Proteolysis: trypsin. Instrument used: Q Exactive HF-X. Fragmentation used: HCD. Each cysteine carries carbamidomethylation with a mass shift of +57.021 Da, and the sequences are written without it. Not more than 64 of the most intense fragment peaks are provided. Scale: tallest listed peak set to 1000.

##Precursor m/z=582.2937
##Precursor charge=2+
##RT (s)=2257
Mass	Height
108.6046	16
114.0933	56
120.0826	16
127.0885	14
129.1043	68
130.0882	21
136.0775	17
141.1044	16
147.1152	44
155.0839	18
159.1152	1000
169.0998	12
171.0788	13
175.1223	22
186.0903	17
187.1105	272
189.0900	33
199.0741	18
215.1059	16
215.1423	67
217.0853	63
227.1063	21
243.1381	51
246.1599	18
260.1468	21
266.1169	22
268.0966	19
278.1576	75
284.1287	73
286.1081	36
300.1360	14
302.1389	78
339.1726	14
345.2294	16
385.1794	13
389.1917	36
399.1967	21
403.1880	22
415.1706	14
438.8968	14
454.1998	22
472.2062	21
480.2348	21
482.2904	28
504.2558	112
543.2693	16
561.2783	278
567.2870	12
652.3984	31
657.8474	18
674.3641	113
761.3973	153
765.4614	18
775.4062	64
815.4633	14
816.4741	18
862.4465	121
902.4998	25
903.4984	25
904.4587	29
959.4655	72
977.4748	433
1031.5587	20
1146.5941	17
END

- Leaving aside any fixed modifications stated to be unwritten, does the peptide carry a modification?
  No, nothing to report.

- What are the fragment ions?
  m/z 147.12: y1
m/z 278.16: y2
m/z 504.26: y4
m/z 561.28: y5
m/z 674.36: y6
m/z 761.40: y7
m/z 862.45: y8
m/z 977.47: y9
m/z 187.11: b2
m/z 302.14: b3
m/z 403.19: b4
m/z 129.10: y1-H2O
m/z 130.09: y1-NH3
m/z 260.15: y2-H2O
m/z 389.19: y3-H2O
m/z 543.27: y5-H2O
m/z 959.47: y9-H2O
m/z 480.23: y9-H2O 2+
m/z 169.10: b2-H2O
m/z 284.13: b3-H2O
m/z 385.18: b4-H2O
m/z 472.21: b5-H2O
m/z 159.12: a2
m/z 127.09: int GP-CO
m/z 155.08: int GP
m/z 171.08: int TS-H2O
m/z 189.09: int TS
m/z 199.07: int DT-H2O
m/z 215.11: int VD
m/z 217.09: int DT
m/z 227.11: int PE
m/z 415.17: int GPEM

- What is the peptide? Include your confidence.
  SVDTSLGPEMK
Conf.: almost certain
Lower-ranked matches: none

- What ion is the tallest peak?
  The peak at m/z 159.1152 is assigned to a2, which represents the first 2 residues (SV), charge 1+, minus CO.

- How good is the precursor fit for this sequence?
  Since the calculated m/z is 582.2843, the error works out to +16.2 ppm.